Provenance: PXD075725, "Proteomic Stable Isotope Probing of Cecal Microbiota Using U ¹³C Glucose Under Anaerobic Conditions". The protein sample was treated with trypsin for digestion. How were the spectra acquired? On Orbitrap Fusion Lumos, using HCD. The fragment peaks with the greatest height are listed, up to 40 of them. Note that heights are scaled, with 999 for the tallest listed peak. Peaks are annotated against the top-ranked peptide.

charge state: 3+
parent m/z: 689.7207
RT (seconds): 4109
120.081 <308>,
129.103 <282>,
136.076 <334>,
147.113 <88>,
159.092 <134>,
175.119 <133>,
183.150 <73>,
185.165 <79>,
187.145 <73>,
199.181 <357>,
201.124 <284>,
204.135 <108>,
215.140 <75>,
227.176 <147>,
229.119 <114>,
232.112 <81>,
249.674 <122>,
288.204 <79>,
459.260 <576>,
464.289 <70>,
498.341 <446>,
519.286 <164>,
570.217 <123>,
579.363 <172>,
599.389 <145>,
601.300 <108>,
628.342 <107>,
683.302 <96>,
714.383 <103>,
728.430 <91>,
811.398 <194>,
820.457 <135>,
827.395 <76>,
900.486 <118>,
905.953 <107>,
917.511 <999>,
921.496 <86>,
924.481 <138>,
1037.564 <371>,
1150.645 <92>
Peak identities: [(147.113, "y1 +K"), (204.135, "y2 +G"), (464.289, "y4 +FI"), (820.457, "y8"), (917.511, "y9 +P"), (459.260, "y9^2"), (227.176, "b2 +II"), (1037.564, "b9"), (519.286, "b9^2"), (1150.645, "b10 +I"), (129.103, "y1-H2O"), (900.486, "y9-NH3"), (628.342, "y12-H2O^2"), (199.181, "a2"), (201.124, "internal-DI-CO"), (229.119, "internal-DI"), (570.217, "internal-PDNQD"), (601.300, "internal-PGDALF"), (683.302, "internal-PDNQDI"), (120.081, "imm. F")]
Peptide: IIKLPDNQDIPGDALFIGK
Est. probability: 90%
PTMs: none
Chemical formula: C95H155N23O28
Theoretical neutral mass: 2066.1412 Da
Matched intensity: 63%
Backbone bonds with an ion: 7 of 18
Residues the ladder does not order: K3-D9, G12-L15, F16-I17